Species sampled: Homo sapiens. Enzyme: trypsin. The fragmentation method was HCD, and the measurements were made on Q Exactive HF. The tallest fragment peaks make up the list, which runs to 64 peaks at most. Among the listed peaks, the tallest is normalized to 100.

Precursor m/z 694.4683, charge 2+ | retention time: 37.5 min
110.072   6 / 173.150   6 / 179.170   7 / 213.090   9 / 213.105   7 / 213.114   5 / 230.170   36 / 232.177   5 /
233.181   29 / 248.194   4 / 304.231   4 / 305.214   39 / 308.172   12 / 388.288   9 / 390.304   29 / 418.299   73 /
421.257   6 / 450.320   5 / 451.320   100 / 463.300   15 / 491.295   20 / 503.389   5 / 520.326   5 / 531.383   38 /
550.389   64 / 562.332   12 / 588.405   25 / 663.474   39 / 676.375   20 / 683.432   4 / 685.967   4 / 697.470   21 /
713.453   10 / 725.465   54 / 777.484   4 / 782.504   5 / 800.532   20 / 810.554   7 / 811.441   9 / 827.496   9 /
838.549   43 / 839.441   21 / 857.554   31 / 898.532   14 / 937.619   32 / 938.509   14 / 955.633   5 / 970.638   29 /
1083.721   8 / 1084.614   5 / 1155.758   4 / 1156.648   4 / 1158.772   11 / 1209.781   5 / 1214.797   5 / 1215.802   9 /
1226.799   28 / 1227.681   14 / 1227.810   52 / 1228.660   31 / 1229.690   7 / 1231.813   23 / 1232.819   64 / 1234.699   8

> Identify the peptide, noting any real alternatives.
[TMTpro]-LLGHLVK[TMTpro], 99%

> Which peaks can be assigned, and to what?
- y1, 451.32
- y2, 550.39
- y3, 663.47
- y4, 800.53
- y5, 857.55
- y6, 970.64
- b1, 418.30
- b2, 531.38
- b3, 588.41
- b4, 725.47
- b5, 838.55
- b6, 937.62
- a1, 390.30
- a2, 503.39
- a4, 697.47
- a5, 810.55
- LGH internal, 308.17
- LGHL internal, 421.26
- imm H, 110.07
- intact tag, 305.21

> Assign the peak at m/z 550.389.
The peak at m/z 550.389 belongs to y2, i.e. the last 2 residues (VK), charge 1+.

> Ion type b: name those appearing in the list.
b1, b2, b3, b4, b5 and b6.

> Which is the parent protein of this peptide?
Aspartate--tRNA ligase, cytoplasmic (DARS1, P14868), residues 375 to 381.